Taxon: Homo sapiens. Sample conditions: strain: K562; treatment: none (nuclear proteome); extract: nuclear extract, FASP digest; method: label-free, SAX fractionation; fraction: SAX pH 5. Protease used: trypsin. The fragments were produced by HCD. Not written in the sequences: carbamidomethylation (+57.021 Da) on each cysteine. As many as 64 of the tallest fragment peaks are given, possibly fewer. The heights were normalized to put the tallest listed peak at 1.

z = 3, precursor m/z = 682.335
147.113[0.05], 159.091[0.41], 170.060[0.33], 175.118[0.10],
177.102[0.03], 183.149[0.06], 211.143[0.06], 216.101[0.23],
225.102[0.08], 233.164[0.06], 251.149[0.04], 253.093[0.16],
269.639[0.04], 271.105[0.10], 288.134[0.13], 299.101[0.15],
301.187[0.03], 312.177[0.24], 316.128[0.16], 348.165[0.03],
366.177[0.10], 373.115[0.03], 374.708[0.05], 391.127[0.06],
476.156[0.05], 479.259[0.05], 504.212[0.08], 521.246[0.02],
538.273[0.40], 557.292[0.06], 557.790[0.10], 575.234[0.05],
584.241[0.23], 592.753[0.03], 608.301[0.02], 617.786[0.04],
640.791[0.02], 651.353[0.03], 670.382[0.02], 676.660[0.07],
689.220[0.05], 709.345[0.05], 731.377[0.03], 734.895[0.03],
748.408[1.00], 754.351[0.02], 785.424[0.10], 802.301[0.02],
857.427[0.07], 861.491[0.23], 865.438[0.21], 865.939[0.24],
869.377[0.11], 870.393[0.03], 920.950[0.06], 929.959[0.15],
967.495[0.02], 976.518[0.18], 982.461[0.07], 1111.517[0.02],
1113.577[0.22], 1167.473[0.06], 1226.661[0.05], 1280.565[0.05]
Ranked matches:
1. WECTELIHDIPLPEHR	high
Mods: only the fixed ones
Matched intensity: 70%
Backbone bonds with an ion: 14 of 15
Protein: Sentrin-specific protease 5 (SENP5, Q96HI0)
Taxon: Homo sapiens
Residues whose order the peaks leave open: P13-E14
Ion assignments: 748.408 -> y6, 159.091 -> immonium W, 538.273 -> y4, 312.177 -> y2, 865.939 -> y14 2+ isotope, 861.491 -> y7, 1113.577 -> y9, 865.438 -> y14 2+, 976.518 -> y8, 253.093 -> internal-HD, 316.128 -> b2, 929.959 -> y15 2+, 288.134 -> a2, 366.177 -> internal-IHD, 785.424 -> y13 2+, 175.118 -> y1, 504.212 -> internal-CTEL, 676.660 -> precursor-NH3 3+, 183.149 -> internal-IP-CO, 557.292 -> y9 2+, 391.127 -> internal-ECT, 920.950 -> y15-H2O 2+, 211.143 -> internal-IP, 1226.661 -> y10, 374.708 -> y6 2+, 479.259 -> internal-LIHD, 476.156 -> b3, 269.639 -> y4 2+, 251.149 -> internal-IH, 734.895 -> y12 2+, 651.353 -> y5, 731.377 -> y6-NH3, 592.753 -> b9 2+, 373.115 -> internal-ECT-H2O, 521.246 -> y4-NH3, 670.382 -> y11 2+